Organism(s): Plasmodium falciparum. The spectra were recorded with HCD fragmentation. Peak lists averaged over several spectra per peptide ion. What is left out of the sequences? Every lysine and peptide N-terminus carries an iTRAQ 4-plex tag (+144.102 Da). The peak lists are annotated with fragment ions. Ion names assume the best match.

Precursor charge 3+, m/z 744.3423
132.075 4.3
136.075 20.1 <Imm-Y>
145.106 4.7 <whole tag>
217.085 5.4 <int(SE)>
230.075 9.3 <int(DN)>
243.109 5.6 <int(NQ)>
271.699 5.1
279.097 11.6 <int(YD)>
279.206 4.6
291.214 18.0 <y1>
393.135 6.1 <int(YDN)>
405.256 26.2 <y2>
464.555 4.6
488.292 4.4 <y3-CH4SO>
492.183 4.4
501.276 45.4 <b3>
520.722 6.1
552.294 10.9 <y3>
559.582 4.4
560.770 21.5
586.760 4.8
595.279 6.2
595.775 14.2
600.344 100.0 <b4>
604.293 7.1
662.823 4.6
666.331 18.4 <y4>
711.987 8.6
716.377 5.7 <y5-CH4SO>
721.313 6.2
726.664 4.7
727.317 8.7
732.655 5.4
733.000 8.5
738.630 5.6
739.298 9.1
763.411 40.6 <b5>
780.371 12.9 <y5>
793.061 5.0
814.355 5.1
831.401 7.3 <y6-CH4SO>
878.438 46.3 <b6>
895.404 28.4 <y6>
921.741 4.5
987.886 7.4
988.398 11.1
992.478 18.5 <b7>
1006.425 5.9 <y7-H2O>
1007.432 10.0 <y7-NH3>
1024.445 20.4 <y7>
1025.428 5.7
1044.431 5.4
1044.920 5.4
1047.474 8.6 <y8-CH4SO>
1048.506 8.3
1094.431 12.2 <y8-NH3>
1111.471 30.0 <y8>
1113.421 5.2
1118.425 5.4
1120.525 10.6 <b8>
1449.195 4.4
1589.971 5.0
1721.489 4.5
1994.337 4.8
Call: LNEVYDNQSEDNNM[Oxidation]NK
Estimated confidence: secure, 99%
Also possible: none found
Modifications: oxidation on M14 | Formula: C85[13C]6H143N25[15N]2O36S | Monoisotopic mass: 2230.0052 Da | Bonds covered: 13 of 15 | Residues the ladder does not order: L1-E3